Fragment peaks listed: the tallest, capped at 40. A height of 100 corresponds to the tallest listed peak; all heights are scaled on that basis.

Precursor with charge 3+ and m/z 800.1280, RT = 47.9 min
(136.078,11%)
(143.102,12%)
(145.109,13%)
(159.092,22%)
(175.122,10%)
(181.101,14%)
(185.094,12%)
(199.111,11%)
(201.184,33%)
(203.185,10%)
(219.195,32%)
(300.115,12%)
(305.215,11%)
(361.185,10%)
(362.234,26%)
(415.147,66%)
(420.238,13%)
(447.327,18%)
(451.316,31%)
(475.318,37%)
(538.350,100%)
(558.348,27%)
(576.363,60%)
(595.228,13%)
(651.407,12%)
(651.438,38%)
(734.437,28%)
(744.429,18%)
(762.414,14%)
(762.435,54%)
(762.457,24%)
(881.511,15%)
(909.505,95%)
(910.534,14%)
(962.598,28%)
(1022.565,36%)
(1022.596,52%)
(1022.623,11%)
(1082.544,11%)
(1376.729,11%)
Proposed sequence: (itraq8)-GLTWFIPSDDPTLISK(itraq8) 99%
Chemical formula: C98[13C]14H176N24[15N]2O31
Error: +9.0 ppm
Bond coverage: 9 of 15
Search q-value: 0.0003
Source protein: AAA+ ATPase domain-containing protein (Ahy_A03g010386, A0A445DM32)
Protein positions: 529-544
Organism: Arachis hypogaea
Fragment matches:
- 451.316: y1
- 538.350: y2
- 651.438: y3
- 362.234: b1
- 475.318: b2
- 576.363: b3
- 762.435: b4
- 909.505: b5
- 1022.596: b6
- 558.348: b3-H2O
- 744.429: b4-H2O
- 447.327: a2
- 881.511: a5
- 415.147: internal PSDD
- 159.092: imm. W

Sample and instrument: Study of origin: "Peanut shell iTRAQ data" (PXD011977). Derived from Arachis hypogaea. Sample conditions: run type: fraction series; material: shell; extract: high-pH reversed-phase peptide fraction; itraq channels: mixed treatment conditions. Peptides were produced with trypsin as the protease. The mass spectrometer was TripleTOF 5600.